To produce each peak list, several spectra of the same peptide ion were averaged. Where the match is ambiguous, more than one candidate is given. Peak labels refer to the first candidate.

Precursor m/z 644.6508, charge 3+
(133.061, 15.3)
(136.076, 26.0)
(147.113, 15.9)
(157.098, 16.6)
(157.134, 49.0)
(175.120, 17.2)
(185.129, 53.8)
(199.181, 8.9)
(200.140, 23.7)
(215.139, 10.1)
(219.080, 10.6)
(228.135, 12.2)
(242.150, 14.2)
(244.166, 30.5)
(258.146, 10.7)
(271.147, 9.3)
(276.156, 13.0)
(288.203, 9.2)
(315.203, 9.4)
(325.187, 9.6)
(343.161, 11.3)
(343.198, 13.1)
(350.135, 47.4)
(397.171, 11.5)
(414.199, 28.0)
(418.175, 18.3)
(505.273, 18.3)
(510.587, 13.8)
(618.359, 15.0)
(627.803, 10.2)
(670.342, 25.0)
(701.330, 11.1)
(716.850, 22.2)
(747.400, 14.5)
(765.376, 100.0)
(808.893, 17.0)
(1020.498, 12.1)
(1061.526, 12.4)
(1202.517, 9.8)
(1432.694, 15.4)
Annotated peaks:
y1 +K 147.113
y2 +E 276.156
y6 747.400
y9 +SAD 1020.498
y13 1432.694
y13++ 716.850
y14++ +P 765.376
y15++ +S 808.893
b2 +IA 185.129
y2-H2O 258.146
a2 157.134
internal MS 219.080
internal PPSD 397.171
Plausible peptides:
1. IAMSPPSDLSADSIRDEK (confidence 0.90)
Modified residues: none
Molecular formula: C80H134N22O31S
Theoretical neutral mass: 1930.9306 Da
Bond coverage: 8 of 17
Species: Escherichia coli

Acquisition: Sample organism: Escherichia coli. Fragment ions were generated by HCD.